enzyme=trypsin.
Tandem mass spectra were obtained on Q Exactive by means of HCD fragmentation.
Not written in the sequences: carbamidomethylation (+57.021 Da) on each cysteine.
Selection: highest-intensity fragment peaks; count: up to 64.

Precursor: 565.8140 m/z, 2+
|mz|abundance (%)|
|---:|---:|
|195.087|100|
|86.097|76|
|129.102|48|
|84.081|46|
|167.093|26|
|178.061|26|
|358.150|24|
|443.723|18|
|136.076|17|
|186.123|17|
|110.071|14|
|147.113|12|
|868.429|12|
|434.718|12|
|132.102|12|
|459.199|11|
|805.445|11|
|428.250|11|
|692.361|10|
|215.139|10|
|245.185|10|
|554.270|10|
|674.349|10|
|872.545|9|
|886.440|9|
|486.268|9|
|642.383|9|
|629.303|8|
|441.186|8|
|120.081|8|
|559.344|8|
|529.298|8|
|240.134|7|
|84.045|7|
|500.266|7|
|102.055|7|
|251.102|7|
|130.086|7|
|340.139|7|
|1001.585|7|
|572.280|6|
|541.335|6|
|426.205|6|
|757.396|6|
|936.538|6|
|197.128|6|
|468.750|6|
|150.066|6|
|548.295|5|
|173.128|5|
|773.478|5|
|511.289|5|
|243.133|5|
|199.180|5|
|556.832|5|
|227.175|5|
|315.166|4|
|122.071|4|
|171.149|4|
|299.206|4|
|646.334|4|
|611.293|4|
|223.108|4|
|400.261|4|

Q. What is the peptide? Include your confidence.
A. GHYTIGKEII, confident

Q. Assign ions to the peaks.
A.
- imm(E-H2O), 84.045
- imm(K-NH3), 84.081
- imm(L/I), 86.097
- imm(E), 102.055
- imm(H), 110.071
- y1, 132.102
- imm(Y), 136.076
- a2, 167.093
- internal GK, 186.123
- b2, 195.087
- internal TI-H2O, 197.128
- internal TI, 215.139
- y2-H2O, 227.175
- internal EI, 243.133
- y2, 245.185
- internal IGK, 299.206
- internal GKE, 315.166
- b3-H2O, 340.139
- b3, 358.150
- internal IGKE, 428.250
- b8-H2O(2+), 434.718
- b4-H2O, 441.186
- b8(2+), 443.723
- b4, 459.199
- b9(2+), 500.266
- y5-H2O, 541.335
- b5-H2O, 554.270
- y5, 559.344
- b5, 572.280
- b6-H2O, 611.293
- b6, 629.303
- b7, 757.396
- y7, 773.478
- b8-H2O, 868.429
- b8, 886.440
- y8, 936.538

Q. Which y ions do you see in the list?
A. y1, y2, y5, y7 and y8.

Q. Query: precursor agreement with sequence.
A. Theoretical m/z 565.8139; mass error +0.3 ppm.